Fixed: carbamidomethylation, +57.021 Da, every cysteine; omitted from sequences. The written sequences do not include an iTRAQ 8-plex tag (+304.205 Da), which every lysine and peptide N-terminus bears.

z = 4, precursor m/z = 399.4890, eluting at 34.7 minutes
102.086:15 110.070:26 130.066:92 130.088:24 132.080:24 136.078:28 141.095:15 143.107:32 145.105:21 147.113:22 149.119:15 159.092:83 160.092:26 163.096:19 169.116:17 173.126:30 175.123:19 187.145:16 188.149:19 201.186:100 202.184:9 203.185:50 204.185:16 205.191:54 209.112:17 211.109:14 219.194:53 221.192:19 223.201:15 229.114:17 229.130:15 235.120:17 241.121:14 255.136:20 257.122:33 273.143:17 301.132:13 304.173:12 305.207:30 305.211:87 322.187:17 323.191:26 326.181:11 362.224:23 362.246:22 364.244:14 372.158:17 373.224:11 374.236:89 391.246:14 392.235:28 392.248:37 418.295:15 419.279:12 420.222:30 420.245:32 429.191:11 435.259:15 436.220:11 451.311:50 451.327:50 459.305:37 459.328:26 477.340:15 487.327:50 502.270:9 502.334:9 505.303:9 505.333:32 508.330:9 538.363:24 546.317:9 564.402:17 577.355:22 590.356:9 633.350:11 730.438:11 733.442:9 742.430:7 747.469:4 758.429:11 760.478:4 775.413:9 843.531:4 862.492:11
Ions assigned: y1 = 451.311, b1 = 392.248, b2 = 505.333, b4 = 747.469, b2-H2O = 487.327, a1 = 364.244, a2 = 477.340, immonium H = 110.070, cleaved tag = 305.211
Proposed sequence: SILEIM[Oxidation]HK, probable, 90%
Intensity explained: 15%
Protein: RRM domain-containing protein (IGF2BP3, A0ABI7XZM4)
Species: Felis catus
Measured neutral mass: 1593.927 Da

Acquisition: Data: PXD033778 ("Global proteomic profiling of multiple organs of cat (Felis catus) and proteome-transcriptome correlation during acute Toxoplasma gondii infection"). organism=Felis catus. Conditions of this sample: time: 7 days post-infection. Proteolytic enzyme: trypsin. Measurements were performed with TripleTOF 5600 as the instrument.